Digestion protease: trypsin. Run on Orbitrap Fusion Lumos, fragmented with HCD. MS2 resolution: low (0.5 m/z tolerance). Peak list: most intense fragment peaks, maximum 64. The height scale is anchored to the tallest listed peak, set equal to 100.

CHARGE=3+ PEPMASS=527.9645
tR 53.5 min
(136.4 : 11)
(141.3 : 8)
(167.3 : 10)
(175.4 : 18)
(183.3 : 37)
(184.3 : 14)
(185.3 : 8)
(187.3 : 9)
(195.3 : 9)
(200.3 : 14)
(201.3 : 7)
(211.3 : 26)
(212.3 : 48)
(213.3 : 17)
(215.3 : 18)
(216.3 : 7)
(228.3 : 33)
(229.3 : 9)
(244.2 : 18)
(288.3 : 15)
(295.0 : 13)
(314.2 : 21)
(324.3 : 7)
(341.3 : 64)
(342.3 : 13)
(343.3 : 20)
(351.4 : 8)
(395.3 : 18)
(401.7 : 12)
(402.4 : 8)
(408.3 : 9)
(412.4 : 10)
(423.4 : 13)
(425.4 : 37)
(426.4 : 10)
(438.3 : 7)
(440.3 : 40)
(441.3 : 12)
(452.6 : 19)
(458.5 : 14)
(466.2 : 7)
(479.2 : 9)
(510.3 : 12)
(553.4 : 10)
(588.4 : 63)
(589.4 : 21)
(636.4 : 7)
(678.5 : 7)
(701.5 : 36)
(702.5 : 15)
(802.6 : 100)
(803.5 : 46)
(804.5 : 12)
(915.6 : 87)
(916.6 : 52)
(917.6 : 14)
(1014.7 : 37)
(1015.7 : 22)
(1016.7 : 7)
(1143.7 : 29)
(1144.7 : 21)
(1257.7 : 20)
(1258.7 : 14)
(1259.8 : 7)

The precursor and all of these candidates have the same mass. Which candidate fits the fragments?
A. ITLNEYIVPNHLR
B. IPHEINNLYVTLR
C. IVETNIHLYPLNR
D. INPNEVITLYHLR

Result: D, INPNEVITLYHLR.

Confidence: near certain
Peak annotations: 802.6 (y6), 915.6 (y7), 588.4 (y4), 916.6 (y7 iso1), 803.5 (y6 iso1), 425.4 (y3), 1014.7 (y8), 701.5 (y5), 228.3 (b2), 1143.7 (y9), 1015.7 (y8 iso1), 589.4 (y4 iso1), 1144.7 (y9 iso1), 1257.7 (y10), 452.6 (y11^3), 702.5 (y5 iso1), 288.3 (y2), 1258.7 (y10 iso1), 458.5 (y7^2), 295.0 (y4^2), 401.7 (y6^2), 426.4 (y3 iso1), 408.3 (y3-NH3), 351.4 (y5^2)